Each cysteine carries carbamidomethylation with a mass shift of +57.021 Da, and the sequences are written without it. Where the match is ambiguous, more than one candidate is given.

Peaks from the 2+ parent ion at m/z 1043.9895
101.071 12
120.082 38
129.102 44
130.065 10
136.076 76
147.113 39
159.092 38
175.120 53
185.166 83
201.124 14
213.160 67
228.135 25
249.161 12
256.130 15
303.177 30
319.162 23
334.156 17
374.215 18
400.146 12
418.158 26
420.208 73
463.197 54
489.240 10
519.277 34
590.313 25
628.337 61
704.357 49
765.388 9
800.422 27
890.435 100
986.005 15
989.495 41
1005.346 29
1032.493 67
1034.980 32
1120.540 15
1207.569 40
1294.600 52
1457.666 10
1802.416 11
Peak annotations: y1 +K 147.113, y3 +GD 319.162, y4 +T 420.208, y5 +V 519.277, y6 +A 590.313, y7 +N 704.357, y8 +W 890.435, y9 +V 989.495, y10 +M 1120.540, y11 +S 1207.569, y12 +S 1294.600, y13 +Y 1457.666, b2 +LV 213.160, y1-H2O 129.102, a2 185.166, precursor-H2O++ 1034.980, int VT 201.124, immonium Y 136.076, immonium W 159.092
Putative peptide: LVTGSGDYSSMVWNAVTGDK - 0.99
Modified residues: none
Molecular formula: C90H139N23O32S
Error: -1.6 ppm
Intensity explained: 61%
Bonds covered: 13 of 19
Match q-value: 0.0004
Source protein: Serine-threonine kinase receptor-associated protein (Tb11.42.0004, Q386X0)
Protein positions: 99-118
Precursor neutral mass: 2085.964 Da

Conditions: Taxon: Trypanosoma brucei. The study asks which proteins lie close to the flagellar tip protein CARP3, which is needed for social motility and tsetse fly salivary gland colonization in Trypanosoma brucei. Sample details: material: cells; time: bloodstream form. The proteins underwent trypsin digestion. Recorded on Q Exactive. The peak lists were processed by MaxQuant, which moves fragments of known charge to their 1+ m/z.